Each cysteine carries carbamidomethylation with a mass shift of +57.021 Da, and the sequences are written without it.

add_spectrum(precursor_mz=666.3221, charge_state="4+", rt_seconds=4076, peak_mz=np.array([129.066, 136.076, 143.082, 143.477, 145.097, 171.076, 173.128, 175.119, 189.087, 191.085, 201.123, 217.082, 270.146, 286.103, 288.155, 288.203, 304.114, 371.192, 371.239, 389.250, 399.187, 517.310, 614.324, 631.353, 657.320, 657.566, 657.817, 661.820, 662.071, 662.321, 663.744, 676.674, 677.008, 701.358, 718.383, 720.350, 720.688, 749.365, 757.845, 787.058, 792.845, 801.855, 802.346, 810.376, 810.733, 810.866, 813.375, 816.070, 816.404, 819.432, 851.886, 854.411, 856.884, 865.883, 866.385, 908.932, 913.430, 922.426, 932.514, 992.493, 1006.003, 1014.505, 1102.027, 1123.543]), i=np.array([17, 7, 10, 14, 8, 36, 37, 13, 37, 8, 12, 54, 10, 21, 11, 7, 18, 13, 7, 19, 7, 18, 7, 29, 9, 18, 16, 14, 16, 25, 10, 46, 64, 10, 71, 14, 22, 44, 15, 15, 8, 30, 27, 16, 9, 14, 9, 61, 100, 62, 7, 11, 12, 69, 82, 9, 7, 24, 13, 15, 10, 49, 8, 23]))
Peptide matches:
#1 TDSLSMPSIQYVLEQLTSNQTLR, carrying a calcium ion in place of two protons (+37.947 Da) at an undetermined site, probability 0.90
Source protein: Condensin complex subunit dpy-26 (dpy-26, G5EGE9) | Taxon: Caenorhabditis elegans
Matched peaks:
- 175.119: y1
- 288.203: y2
- 389.250: y3
- 517.310: y4
- 631.353: y5
- 718.383: y6
- 819.432: y7
- 932.514: y8
- 1014.505: y17++
- 1123.543: y19++
- 217.082: b2
- 304.114: b3
- 371.239: y3-H2O
- 614.324: y5-NH3
- 701.358: y6-NH3
- 1006.003: y17-NH3++
- 286.103: b3-H2O
- 399.187: b4-H2O
- 189.087: a2
- 661.820: parent-H2O++++
- 662.071: parent-NH3++++
- 270.146: SLS-H2O internal
- 288.155: SLS internal
- 136.076: immonium Y
- 662.321: parent-NH3++++ isotope

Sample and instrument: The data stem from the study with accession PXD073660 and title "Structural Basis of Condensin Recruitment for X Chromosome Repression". Sample source (organism): Caenorhabditis elegans. Recombinant proteins cross-linked with 0.5 mM BS3, cross-linked bands excised from SDS-PAGE, in-gel trypsin digest; Vanquish Neo with 50 cm µPAC Neo column, 60 min gradient; Orbitrap Ascend DDA, stepped HCD. Enzyme: trypsin. Measured on Orbitrap Ascend.